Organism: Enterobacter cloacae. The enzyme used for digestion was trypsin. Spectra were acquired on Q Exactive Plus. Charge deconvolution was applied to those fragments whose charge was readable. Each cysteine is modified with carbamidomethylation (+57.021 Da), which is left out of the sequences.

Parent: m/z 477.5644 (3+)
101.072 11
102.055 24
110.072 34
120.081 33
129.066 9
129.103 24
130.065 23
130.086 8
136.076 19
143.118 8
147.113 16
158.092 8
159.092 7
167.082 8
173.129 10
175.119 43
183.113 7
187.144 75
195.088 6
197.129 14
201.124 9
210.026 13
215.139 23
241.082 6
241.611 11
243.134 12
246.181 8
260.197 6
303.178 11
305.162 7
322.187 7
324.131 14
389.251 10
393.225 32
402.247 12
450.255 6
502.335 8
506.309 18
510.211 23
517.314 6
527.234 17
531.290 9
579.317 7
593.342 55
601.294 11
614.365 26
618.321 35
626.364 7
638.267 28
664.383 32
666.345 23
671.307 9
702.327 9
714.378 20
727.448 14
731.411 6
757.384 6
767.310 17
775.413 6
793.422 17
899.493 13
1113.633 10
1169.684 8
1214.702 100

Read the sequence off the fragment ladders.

A precursor at m/z 477.5644 with charge 3+ means a neutral mass of 1429.671 Da.

The y series is read from the C-terminus and starts from water plus a proton (19.018):
y1 175.119: +156.101 = R
y2 322.187: +147.068 = F
y3 393.225: +71.038 = A
y4 506.309: +113.084 = L/I
y5 593.342: +87.033 = S
y6 664.383: +71.041 = A
y7 793.422: +129.039 = E
From the end of the y ladder to the whole peptide (MH+): 637.26 = a gap, left open

From the N-terminus, the b series, with one proton (1.007) as its origin:
b2 195.088: +194.081 = a mass that would fit G + H
b3 324.131: +129.043 = E
b4 510.211: +186.080 = W
b5 638.267: +128.056 = Q
b6 767.310: +129.043 = E

Together the steps give [194.081 Da]EWQEASLAFR, with each open stretch written as its mass. Read L as L or I.

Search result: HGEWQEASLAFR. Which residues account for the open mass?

HG weighs 194.080, for the gap of 194.081.
Its calculated mass is 1429.674 Da, and the precursor gives 1429.671.

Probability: 99%
Peak identities:
- y1, 175.119
- y2, 322.187
- y3, 393.225
- y4, 506.309
- y5, 593.342
- y6, 664.383
- y7, 793.422
- b2, 195.088
- b3, 324.131
- b4, 510.211
- b5, 638.267
- b6, 767.310
- y1-NH3, 158.092
- y2-NH3, 305.162
- y7-H2O, 775.413
- immonium Q, 101.072
- immonium E, 102.055
- immonium H, 110.072
- immonium F, 120.081
- immonium W, 159.092